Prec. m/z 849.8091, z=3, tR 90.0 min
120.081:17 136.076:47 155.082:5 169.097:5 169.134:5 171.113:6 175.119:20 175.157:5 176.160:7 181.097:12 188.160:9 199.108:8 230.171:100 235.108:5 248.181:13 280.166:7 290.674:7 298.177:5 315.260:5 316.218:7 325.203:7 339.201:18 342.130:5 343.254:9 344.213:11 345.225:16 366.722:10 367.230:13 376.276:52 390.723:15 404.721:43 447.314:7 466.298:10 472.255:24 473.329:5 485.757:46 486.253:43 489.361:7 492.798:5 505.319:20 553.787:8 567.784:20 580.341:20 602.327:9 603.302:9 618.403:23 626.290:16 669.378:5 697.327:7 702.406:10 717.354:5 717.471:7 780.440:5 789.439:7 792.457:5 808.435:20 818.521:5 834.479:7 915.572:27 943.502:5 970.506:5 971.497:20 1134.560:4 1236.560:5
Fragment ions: 376.276 [y1 +K[+229.1629]], 505.319 [y2 +E], 618.403 [y3 +L], 717.471 [y4 +V], 818.521 [y5 +T], 915.572 [y6 +P], 367.230 [b1 +[+229.1629]-H], 466.298 [b2 +V], 580.341 [b4 +GG], 290.674 [b4++], 339.201 [b5++ +P], 808.435 [b6 +M], 404.721 [b6++], 971.497 [b7 +Y], 486.253 [b7++], 1134.560 [b8 +Y], 567.784 [b8++], 603.302 [b9++ +A], 780.440 [a6], 943.502 [a7], 155.082 [internal GP], 171.113 [internal GL], 181.097 [internal PT-H2O], 199.108 [internal PT], 235.108 [internal YA], 280.166 [internal PTV-H2O], 298.177 [internal PTV], 136.076 [Imm-Y], 230.171 [whole tag]
Candidate peptides:
1. [+229.1629]-HVGGPMYYAASVGLPTVLEK[+229.1629] 99%
Chemical formula: C112[13C]8H189N25[15N]2O31S
Calculated monoisotopic mass: 2546.3973 Da
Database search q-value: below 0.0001
Protein match: Peroxisomal bifunctional enzyme (Ehhadh, Q9DBM2)
Location: 654-673
Precursor neutral mass: 2546.405 Da
Likely interfering peptide: [+229.1629]-NPPGFAFVEFEDPRDAADAVR (3+), giving 175.119 [y1], 345.225 [y3], 602.327 [y6], 717.354 [y7], 970.506 [y9]

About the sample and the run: Sample origin: Mus musculus. The sample: material: liver. The peptides come from proteins digested with trypsin. Note that the instrument was Q Exactive HF.